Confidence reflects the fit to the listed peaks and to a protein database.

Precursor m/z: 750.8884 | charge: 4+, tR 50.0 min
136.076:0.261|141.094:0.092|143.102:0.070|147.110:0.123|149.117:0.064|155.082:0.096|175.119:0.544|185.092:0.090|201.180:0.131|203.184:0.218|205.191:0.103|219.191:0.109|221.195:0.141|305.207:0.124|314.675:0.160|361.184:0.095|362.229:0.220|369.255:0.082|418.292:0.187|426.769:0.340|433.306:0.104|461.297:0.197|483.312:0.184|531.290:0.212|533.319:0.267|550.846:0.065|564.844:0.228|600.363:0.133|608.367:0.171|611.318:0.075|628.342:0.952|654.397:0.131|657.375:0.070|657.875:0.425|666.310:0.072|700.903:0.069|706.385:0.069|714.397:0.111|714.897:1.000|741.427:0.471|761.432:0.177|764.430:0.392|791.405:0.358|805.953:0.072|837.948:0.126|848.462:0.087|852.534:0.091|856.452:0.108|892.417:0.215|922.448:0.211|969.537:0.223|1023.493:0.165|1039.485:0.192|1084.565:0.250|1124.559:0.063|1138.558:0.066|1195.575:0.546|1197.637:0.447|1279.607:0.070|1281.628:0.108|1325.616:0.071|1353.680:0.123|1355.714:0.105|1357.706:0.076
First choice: [+304.2054]-K[+304.2054]DLYAN[+0.9840]NVM[+15.9949]SGGTTMYPGIADR selected as M+1
Certainty: 85%
Lower-ranked matches: [+304.2054]-K[+304.2054]DLYANN[+0.9840]VM[+15.9949]SGGTTMYPGIADR selected as M+1 [5%]
Formula: C115[13C]14H207N33[15N]2O42S2
Cleavages seen: 18 of 21
Order not shown by the fragments: S10-G12, G18-I19
Identified fragments for the leading candidate: 136.08 is immonium Y; 155.08 is internal-PG; 175.12 is y1; 314.68 is y6(2+); 361.18 is y3; 369.26 is b1(2+); 426.77 is b2(2+); 483.31 is b3(2+); 531.29 is y5; 564.84 is b4(2+); 600.36 is b5(2+); 611.32 is y6-NH3; 628.34 is y6; 657.88 is b6(2+); 706.39 is b7-NH3(2+); 714.90 is b7(2+); 764.43 is b8(2+); 791.41 is y7; 837.95 is b9(2+); 852.53 is b2; 922.45 is y8; 1023.49 is y9; 1124.56 is y10; 1325.62 is y13; 1355.71 is b20(2+)

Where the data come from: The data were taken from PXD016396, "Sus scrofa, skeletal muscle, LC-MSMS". Source organism: Sus scrofa domesticus. The sample: run type: fraction series; strain: Duroc x Landrace x Large White crossbred; material: longissimus dorsi skeletal muscle; multiplexed diets: control (1.31% lysine), lysine deficiency (0.83% lysine), lysine rescue, pooled reference; fraction: 14. The digestion used trypsin. MS instrument: Orbitrap Fusion | fragmentation: HCD.